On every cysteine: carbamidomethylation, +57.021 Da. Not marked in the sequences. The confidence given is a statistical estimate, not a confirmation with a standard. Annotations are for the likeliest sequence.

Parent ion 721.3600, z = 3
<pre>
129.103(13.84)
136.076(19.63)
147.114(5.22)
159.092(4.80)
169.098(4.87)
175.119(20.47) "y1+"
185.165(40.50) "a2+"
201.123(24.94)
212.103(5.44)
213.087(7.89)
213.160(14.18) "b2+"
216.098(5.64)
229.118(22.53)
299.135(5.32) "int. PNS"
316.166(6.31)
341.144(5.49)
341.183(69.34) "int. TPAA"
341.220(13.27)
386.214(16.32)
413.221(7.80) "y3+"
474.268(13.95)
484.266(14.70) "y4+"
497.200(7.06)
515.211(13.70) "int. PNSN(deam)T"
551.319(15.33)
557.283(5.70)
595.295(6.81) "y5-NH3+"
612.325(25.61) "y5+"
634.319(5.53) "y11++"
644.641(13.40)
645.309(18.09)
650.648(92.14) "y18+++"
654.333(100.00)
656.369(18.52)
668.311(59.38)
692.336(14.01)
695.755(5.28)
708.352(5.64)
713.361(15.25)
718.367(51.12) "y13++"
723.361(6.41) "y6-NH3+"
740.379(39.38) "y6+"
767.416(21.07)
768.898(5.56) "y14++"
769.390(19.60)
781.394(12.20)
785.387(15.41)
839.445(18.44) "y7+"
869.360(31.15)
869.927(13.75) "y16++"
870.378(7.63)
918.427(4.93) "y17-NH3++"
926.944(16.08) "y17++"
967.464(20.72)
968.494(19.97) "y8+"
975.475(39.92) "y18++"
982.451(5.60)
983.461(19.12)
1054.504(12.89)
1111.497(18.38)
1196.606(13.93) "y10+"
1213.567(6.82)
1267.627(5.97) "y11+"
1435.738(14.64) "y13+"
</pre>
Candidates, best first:
- VLPNSN(deam)TPAADLEVQQATHR (confidence 0.85)
- VLPN(deam)SNTPAADLEVQQATHR (confidence 0.05)
The doubt is over which residue is modified.
Mods: deamidation on N6
Precursor error: -8.4 ppm
Bonds covered: 14 of 19
From protein: Ataxin-1 (ATXN1, P54253)
Taxon: Homo sapiens
Precursor neutral mass: 2161.058 Da

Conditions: The biological source of the sample is Homo sapiens. Fragmentation mode: HCD.